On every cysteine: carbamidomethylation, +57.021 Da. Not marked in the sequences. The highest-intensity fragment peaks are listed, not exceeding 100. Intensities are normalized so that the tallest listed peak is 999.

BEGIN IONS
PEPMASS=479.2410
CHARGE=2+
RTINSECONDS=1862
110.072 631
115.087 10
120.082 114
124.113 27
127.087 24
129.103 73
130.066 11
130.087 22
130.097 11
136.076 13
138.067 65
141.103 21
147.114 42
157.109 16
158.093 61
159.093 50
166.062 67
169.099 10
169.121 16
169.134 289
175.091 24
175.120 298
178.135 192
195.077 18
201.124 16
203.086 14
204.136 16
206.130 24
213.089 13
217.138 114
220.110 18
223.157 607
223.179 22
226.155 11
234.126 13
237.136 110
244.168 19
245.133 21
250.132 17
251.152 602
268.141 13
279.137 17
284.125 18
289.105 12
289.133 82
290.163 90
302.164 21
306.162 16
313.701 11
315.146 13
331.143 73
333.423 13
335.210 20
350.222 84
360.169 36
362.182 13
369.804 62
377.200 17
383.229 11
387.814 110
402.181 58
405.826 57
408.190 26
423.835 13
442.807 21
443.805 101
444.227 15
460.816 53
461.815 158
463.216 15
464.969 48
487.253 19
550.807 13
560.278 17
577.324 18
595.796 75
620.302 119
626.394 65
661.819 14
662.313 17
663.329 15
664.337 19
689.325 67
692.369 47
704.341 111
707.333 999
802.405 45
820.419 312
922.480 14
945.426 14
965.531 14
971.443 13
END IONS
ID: HLSGWAMR
Posterior probability: 99%
Bonds covered: 6 of 7 | Protein match: Chorion-specific transcription factor GCMb (GCM2, O75603) | Position in protein: 60-67 | Observed mass: 956.467 Da | Residues the ladder does not order: G4-W5
Peaks accounted for: 110.072 -> imm. H; 157.109 -> y(1)-H2O+; 158.093 -> y(1)-NH3+; 159.093 -> imm. W; 175.091 -> int. AM-CO; 175.120 -> y(1)+; 201.124 -> int. LS; 203.086 -> int. AM; 223.157 -> a(2)+; 251.152 -> b(2)+; 289.133 -> y(2)-NH3+; 306.162 -> y(2)+; 315.146 -> int. GWA; 331.143 -> int. SGW; 360.169 -> y(3)-NH3+; 377.200 -> y(3)+; 402.181 -> int. SGWA; 444.227 -> int. LSGW; 620.302 -> y(5)+; 689.325 -> y(6)-H2O+; 707.333 -> y(6)+; 802.405 -> y(7)-H2O+; 820.419 -> y(7)+

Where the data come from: This sample is of Homo sapiens origin. enzyme=trypsin. Ions fragmented via HCD.